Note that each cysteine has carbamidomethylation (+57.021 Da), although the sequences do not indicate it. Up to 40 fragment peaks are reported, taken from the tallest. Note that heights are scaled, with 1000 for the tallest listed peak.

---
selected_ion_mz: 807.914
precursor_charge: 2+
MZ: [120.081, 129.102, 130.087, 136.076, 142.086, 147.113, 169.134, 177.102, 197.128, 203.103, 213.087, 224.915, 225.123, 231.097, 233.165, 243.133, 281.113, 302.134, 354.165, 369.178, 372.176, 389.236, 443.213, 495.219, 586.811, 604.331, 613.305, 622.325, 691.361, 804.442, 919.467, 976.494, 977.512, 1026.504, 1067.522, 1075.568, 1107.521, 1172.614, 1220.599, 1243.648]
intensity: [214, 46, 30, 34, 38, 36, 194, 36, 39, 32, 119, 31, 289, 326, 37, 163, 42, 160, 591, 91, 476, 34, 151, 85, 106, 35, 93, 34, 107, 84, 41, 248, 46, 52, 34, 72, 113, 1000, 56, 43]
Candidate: [Acetyl]-VTEAPVGDLSSQLEK (confident, 99%)
PTMs: acetylation on the N-terminus | Theoretical neutral mass: 1613.8148 Da | Explained intensity: 84% | Backbone bonds with an ion: 12 of 14 | Protein: arginine--tRNA ligase (BJF96_g3252, A0AA45ANG8) | Protein's organism: Verticillium dahliae | Neutral mass: 1613.813 Da
Ions assigned:
129.102  y1-H2O
130.087  y1-NH3
142.086  b1
147.113  y1
169.134  int. PV-CO
197.128  int. PV
203.103  int. TE-CO
213.087  int. TE-H2O
225.123  b2-H2O
231.097  int. TE
243.133  b2
302.134  int. TEA
354.165  b3-H2O
369.178  int. PVGD
372.176  b3
389.236  y3
443.213  b4
586.811  y11++
604.331  y5
622.325  y12++
691.361  y6
804.442  y7
919.467  y8
976.494  y9
1075.568  y10
1172.614  y11
1243.648  y12

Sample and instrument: Sample from Verticillium dahliae JR2. Recorded for this sample: strain: JR2; material: mycelium; medium: simulated xylem medium; time: 2 days; extract: GFP pull-down eluate. The peptides result from digestion with trypsin. Mass spectrometer: Q Exactive HF. Note that fragments of known charge are reported as if singly charged.